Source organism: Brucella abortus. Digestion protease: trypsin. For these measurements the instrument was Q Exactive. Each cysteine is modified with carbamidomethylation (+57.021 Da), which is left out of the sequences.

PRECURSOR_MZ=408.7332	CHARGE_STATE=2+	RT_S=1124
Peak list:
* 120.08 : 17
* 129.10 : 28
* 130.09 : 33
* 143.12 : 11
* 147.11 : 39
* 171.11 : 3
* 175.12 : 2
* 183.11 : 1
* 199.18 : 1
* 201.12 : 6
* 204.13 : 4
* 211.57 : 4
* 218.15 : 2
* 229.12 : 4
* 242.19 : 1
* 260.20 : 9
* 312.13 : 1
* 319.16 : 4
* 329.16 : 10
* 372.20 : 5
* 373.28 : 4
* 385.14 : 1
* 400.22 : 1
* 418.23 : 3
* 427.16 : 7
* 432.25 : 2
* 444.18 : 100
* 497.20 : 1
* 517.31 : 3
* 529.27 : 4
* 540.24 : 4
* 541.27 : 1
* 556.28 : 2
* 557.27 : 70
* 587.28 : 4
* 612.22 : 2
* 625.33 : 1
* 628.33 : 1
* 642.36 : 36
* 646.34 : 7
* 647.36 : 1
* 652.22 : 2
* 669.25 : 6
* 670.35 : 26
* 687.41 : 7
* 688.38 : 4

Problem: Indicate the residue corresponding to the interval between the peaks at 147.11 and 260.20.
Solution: A difference of 113.09 is observed; it matches leucine or isoleucine (L/I), residue mass 113.08.

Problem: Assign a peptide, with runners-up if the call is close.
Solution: RGDDLLK (0.98)

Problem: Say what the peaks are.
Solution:
129.10	y1-H2O
130.09	y1-NH3
147.11	y1
201.12	internal DL-CO
229.12	internal DL
242.19	y2-H2O
260.20	y2
312.13	b3-NH3
329.16	b3
373.28	y3
400.22	p-NH3²⁺
427.16	b4-NH3
444.18	b4
529.27	a5
540.24	b5-NH3
557.27	b5
642.36	a6
670.35	b6